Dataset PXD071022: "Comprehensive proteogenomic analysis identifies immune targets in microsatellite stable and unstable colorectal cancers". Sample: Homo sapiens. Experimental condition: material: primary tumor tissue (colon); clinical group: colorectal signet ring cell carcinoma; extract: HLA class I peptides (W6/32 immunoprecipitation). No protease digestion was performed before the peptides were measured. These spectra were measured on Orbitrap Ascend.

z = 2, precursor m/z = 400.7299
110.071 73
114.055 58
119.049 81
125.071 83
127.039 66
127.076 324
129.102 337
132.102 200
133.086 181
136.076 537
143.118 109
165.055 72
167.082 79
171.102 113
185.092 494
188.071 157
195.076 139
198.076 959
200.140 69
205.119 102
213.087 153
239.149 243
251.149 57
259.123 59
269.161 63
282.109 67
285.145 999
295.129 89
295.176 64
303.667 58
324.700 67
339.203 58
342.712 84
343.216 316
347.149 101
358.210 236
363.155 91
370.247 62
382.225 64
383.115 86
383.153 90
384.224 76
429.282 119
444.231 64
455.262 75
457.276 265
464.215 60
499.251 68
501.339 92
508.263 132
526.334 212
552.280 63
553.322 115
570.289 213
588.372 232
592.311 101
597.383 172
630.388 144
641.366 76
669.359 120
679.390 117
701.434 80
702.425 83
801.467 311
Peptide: DPSAKAVL (99%)
PTMs: none; Elemental formula: C35H61N9O12; Monoisotopic mass: 799.4440 Da; Precursor error: +1.6 ppm; Matched intensity: 26%; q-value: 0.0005; Observed mass: 799.445 Da; Stretches of unproven order: A4-K5
Interpreted peaks: y1 132.102, a2 185.092, b2-H2O 195.076, b2 213.087, b3-H2O 282.109, y7²⁺ 343.216, int(SAKA) 358.210, int(AKAV) 370.247, int(PSAK) 384.224, int(PSAKA) 455.262, b5 499.251, y5 501.339, b6-H2O 552.280, b6 570.289, y6 588.372, a7 641.366, b7 669.359